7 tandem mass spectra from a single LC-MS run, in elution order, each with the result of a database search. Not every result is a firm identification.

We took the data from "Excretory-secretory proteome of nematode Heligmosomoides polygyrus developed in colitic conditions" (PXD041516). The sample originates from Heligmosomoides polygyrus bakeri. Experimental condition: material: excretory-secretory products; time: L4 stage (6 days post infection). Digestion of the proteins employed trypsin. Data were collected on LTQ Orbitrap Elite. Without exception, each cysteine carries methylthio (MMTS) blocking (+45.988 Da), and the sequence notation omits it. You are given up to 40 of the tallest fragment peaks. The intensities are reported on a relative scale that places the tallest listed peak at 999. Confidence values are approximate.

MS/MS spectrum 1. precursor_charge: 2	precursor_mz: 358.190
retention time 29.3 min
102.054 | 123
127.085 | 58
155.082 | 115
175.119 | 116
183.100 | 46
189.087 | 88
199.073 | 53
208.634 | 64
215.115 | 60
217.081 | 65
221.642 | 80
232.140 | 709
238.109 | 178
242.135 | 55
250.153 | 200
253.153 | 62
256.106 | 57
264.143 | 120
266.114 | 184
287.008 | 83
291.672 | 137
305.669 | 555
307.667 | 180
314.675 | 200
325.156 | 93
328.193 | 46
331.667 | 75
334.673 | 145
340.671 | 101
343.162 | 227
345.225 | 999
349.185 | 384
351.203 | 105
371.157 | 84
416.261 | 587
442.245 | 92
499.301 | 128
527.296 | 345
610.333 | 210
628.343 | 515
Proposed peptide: SET(-h2o)ALGR
Est. probability: 90%
Competing matches: none close
Peak annotations:
102.05 immonium E
155.08 int T(-h2o)A
175.12 y1
189.09 a2
199.07 b2-H2O
208.63 y4++
215.12 y2-NH3
217.08 b2
232.14 y2
250.15 y5++
305.67 y6-H2O++
314.68 y6++
343.16 a4
345.23 y3
349.19 parent-H2O++
371.16 b4
416.26 y4
499.30 y5
610.33 y6-H2O
628.34 y6

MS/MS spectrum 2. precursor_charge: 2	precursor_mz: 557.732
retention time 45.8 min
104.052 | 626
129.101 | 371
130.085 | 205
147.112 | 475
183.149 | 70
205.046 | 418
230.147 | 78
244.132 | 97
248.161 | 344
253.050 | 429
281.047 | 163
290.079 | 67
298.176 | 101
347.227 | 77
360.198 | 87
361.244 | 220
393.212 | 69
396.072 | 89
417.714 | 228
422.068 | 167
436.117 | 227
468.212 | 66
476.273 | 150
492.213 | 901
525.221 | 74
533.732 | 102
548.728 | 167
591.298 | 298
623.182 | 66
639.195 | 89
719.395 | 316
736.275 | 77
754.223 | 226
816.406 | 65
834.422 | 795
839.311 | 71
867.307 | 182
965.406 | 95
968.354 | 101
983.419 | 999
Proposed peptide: MCDKDDLTK
Est. probability: 99%
Competing matches: none close
Peak annotations:
104.05 immonium M
129.10 y1-H2O
130.09 y1-NH3
147.11 y1
230.15 y2-H2O
244.13 int DK
248.16 y2
253.05 a2
281.05 b2
360.20 y6++
361.24 y3
396.07 b3
417.71 y7++
476.27 y4
492.21 y8++
548.73 parent-H2O++
591.30 y5
639.20 b5
719.40 y6
754.22 b6
816.41 y7-H2O
834.42 y7
839.31 a7
867.31 b7
965.41 y8-H2O
968.35 b8
983.42 y8

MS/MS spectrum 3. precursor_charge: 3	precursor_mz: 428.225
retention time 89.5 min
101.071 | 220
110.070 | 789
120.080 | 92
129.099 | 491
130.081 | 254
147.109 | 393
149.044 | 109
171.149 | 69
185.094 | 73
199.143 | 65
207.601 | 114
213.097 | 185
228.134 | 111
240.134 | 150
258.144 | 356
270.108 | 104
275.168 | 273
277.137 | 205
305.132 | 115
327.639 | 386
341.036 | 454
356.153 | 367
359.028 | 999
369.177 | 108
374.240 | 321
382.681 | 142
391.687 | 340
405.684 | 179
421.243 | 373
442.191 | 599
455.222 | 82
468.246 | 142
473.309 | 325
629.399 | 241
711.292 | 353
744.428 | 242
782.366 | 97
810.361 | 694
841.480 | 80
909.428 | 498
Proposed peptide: (+26)-FMHPDGVVVQK
Est. probability: 85%
Competing matches: none close
Peak annotations:
101.07 immonium Q
110.07 immonium H
120.08 immonium F
171.15 int VV-CO
199.14 int VV
228.13 int VQ
258.14 y2-NH3
270.11 int PDG
275.17 y2
277.14 a2
305.13 b2
327.64 b5++
356.15 b6++
369.18 int PDGV
374.24 y3
405.68 b7++
421.24 y8++
442.19 b3
455.22 b8++
468.25 int PDGVV
473.31 y4
629.40 y6
711.29 b6
744.43 y7
782.37 a7
810.36 b7
841.48 y8
909.43 b8

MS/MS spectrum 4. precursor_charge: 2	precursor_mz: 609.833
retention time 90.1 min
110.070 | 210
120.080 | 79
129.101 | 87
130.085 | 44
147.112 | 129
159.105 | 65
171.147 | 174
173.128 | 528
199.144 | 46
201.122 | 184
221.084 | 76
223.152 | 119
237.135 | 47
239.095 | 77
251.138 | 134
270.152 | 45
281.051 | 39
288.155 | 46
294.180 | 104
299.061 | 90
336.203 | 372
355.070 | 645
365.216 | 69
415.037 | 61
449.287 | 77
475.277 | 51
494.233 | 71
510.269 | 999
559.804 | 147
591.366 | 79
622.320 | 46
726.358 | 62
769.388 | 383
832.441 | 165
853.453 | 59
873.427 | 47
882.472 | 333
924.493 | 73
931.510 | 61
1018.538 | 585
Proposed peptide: TVSVDELTNLK
Est. probability: 85%
Competing matches: none close
Peak annotations:
129.10 y1-H2O
130.09 y1-NH3
147.11 y1
173.13 a2
201.12 b2
288.16 b3
726.36 b7-H2O
832.44 y7
931.51 y8
1018.54 y9

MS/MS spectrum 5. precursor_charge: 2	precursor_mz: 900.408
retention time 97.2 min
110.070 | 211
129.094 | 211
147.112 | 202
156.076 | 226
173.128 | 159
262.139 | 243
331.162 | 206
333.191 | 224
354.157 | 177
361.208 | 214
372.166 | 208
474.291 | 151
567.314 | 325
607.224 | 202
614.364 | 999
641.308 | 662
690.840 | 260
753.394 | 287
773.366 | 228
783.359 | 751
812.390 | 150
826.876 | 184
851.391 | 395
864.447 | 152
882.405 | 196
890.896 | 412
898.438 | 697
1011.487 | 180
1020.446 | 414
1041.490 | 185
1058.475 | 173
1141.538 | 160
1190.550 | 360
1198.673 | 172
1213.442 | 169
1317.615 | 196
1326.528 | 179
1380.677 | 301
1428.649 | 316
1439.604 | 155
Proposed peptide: SLGDGEEVM(ox)FDVVEGAK at M+2
Est. probability: 45%
Competing matches: none close
Peak annotations:
147.11 y1
173.13 a2
864.45 y8
890.90 parent-NH3++
1011.49 y9

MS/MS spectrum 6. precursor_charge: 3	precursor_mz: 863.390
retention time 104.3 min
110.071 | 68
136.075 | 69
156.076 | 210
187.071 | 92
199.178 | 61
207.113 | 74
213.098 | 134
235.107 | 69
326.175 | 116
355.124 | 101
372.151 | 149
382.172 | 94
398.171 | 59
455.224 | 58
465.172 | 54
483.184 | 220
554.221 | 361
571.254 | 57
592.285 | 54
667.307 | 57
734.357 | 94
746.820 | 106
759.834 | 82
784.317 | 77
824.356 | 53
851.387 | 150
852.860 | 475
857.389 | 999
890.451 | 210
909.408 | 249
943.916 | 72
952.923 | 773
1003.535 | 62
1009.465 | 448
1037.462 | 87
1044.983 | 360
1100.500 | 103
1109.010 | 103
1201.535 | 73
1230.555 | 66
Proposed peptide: QGGEQALSLGENCDHIGVAAHELGH
Est. probability: 99%
Competing matches: none close
Peak annotations:
110.07 immonium H
156.08 y1
187.07 int GE
213.10 y2
355.12 b4-NH3
372.15 b4
455.22 y4
483.18 b5-NH3
554.22 b6-NH3
571.25 b6
592.29 y5
667.31 b7-NH3
734.36 y7
759.83 y14++
784.32 b15-H2O++
824.36 y15++
852.86 y16++
857.39 parent-H2O+++
890.45 y9
909.41 y17++
943.92 y18-H2O++
952.92 y18++
1003.54 y10
1009.47 y19++
1044.98 y20++
1100.50 y21-NH3++
1109.01 y21++
1230.56 y24++

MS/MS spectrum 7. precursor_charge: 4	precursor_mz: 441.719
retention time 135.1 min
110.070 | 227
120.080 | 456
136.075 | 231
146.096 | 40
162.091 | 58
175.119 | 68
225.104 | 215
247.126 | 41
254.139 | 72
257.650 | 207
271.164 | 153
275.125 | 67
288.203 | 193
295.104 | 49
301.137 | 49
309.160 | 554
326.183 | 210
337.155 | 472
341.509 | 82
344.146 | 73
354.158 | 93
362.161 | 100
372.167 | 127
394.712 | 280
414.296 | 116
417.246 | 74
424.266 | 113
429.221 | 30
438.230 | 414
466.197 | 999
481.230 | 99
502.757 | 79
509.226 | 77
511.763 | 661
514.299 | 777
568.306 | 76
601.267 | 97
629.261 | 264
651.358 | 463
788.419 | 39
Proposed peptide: (+26)-FYEYLFSHHPELR
Est. probability: 85%
Competing matches: none close
Peak annotations:
110.07 immonium H
120.08 immonium F
136.08 immonium Y
146.10 a1
175.12 y1
257.65 y4++
275.13 int HH
288.20 y2
309.16 a2
326.18 y5++
337.16 b2
341.51 y8+++
354.16 int FSH-H2O
372.17 int FSH
394.71 y6++
417.25 y3
429.22 y7-H2O++
438.23 y7++
466.20 b3
502.76 y8-H2O++
509.23 int FSHH
511.76 y8++
514.30 y4
568.31 y9++
601.27 a4
629.26 b4
651.36 y5
788.42 y6